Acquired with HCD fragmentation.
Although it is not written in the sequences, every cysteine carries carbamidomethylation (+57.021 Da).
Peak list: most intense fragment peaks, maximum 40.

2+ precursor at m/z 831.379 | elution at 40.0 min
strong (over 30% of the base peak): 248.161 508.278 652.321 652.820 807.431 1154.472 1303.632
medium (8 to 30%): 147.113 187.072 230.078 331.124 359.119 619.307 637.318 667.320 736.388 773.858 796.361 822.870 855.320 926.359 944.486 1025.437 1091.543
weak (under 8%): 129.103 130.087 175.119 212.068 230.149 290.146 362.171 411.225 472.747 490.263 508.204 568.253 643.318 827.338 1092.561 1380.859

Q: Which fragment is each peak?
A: 129.10 y1-H2O, 130.09 y1-NH3, 147.11 y1, 187.07 int. GE, 212.07 b3-H2O, 230.08 b3, 230.15 y2-H2O, 248.16 y2, 331.12 a4, 359.12 b4, 362.17 int. PYT, 411.23 y3, 472.75 y8++, 490.26 y4-H2O, 508.28 y4, 568.25 int. PDFHA, 619.31 y5-H2O, 637.32 y5, 643.32 y11-H2O++, 652.32 y11++, 652.82 y11++ iso1, 667.32 int. PDFHAV, 736.39 y6, 773.86 y14++, 807.43 y7, 822.87 prec-NH3++, 827.34 a8, 855.32 b8, 926.36 b9, 944.49 y8, 1025.44 b10, 1091.54 y9, 1154.47 b11, 1303.63 y11

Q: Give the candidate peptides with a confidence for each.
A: N(deam)GGEPDFHAVEPYTK, probability 0.99

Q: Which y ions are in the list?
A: y1, y2, y3, y4, y5, y6, y7, y8, y9, y11 and y14.